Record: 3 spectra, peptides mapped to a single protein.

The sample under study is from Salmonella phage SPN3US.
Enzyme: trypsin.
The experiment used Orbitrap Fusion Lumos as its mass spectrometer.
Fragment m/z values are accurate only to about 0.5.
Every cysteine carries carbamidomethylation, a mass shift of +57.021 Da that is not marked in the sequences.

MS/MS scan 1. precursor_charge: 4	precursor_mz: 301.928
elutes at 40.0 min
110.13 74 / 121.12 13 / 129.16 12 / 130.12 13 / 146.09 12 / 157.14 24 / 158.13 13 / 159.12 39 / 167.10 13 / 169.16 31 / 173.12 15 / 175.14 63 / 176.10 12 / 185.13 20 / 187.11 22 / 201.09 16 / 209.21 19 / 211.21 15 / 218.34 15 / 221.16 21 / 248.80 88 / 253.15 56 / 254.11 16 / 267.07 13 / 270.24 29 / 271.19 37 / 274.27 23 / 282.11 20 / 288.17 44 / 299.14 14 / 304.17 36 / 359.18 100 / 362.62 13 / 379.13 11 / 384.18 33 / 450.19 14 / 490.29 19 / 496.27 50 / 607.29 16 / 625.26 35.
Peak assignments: Imm-H 110.13; y1 175.14; y4²⁺ 248.80; b2-NH3 253.15; b2 or y2-H2O 270.24; y2 288.17; y3 359.18; y6²⁺ 362.62; b3 384.18; b8-H2O²⁺ 450.19; y4 496.27; y5-H2O 607.29; y5 625.26
Peptide call: IRNPVEHALR
Posterior probability: 99%

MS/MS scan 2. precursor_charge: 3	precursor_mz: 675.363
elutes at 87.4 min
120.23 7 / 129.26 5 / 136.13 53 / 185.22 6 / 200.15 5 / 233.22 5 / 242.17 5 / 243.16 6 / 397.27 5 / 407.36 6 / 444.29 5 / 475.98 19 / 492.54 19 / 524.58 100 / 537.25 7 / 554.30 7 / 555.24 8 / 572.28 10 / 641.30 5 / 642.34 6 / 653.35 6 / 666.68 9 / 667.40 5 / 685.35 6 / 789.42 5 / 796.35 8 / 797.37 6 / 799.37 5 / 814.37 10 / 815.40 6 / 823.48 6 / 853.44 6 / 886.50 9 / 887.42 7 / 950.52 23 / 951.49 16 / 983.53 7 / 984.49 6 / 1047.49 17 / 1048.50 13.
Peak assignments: Imm-Y 136.13; y2-NH3 243.16; b4-NH3 397.27; y8²⁺ 475.98; y9²⁺ 524.58; b6-H2O 554.30; b6-NH3 555.24; b6 572.28; y5 653.35; b7-H2O 667.40; b7 685.35; b8-H2O 796.35; b8 814.37; b8 iso1 815.40; y7 853.44; y8 950.52; y8 iso1 951.49; y9 1047.49; y9 iso1 1048.50
Peptide call: QLATSAIEYPPSLFVM(ox)IK
Posterior probability: 99%

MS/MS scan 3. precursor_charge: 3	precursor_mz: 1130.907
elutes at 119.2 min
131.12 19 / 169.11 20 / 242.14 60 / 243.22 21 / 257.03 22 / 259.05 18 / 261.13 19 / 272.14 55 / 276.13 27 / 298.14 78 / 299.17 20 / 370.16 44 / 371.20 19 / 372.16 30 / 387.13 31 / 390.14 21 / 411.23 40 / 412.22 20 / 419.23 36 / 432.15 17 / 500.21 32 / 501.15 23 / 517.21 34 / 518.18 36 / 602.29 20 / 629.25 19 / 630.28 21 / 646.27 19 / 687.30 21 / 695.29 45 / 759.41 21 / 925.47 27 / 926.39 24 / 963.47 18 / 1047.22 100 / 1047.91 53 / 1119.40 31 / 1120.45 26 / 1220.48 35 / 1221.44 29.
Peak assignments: b2 242.14; b4²⁺ 259.05; y2 272.14; b3 370.16; y3 419.23; b4-NH3 500.21; b4 517.21; a5 602.29; b5 630.28; y5 695.29; b6 759.41; y7 925.47; y16²⁺ 963.47; y18²⁺ 1047.22; y9 1119.40; y9 iso1 1120.45; y10 1220.48; y10 iso1 1221.44
Peptide call: LQQM(ox)LEQQLGLPAELFESVTGHTEYLFPR
Posterior probability: 99%

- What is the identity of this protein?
  Uncharacterized protein (SPN3US_0257, G5DF00).

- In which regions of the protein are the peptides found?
  IRNPVEHALR (80-89), LQQMLEQQLGLPAELFESVTGHTEYLFPR (167-195), QLATSAIEYPPSLFVMIK (237-254).

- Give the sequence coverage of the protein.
  Out of 301 residues, 57; that is 19%.